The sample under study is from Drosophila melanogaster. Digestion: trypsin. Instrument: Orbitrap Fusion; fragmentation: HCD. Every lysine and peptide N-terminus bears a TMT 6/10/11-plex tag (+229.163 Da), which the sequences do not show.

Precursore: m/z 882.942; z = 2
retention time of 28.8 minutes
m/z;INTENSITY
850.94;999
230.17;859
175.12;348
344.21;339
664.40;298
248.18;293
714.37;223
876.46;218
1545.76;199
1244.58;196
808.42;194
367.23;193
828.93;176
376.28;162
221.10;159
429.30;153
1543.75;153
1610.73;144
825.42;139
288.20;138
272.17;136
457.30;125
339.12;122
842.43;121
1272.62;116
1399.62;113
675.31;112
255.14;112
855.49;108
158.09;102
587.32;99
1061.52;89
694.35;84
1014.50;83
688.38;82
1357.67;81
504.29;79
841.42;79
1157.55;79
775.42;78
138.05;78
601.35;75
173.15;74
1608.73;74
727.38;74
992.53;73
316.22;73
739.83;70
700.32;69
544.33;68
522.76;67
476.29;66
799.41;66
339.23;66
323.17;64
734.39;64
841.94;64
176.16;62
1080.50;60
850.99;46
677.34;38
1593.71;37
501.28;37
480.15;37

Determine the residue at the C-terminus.
Arginine, symbol R.

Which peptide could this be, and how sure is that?
NISGSSTPSGM[Oxidation]QTPR
Posterior probability: 99%

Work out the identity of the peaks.
158.09 y1-NH3
175.12 y1
230.17 cleaved tag
255.14 y2-NH3
272.17 y2
316.22 a1
344.21 b1
429.30 a2
457.30 b2
501.28 y4
544.33 b3
601.35 b4
688.38 b5
775.42 b6
825.42 y8-CH4SO
850.94 p-CH4SO^2
876.46 b7
1157.55 y12-CH4SO
1244.58 y13-CH4SO
1357.67 y14-CH4SO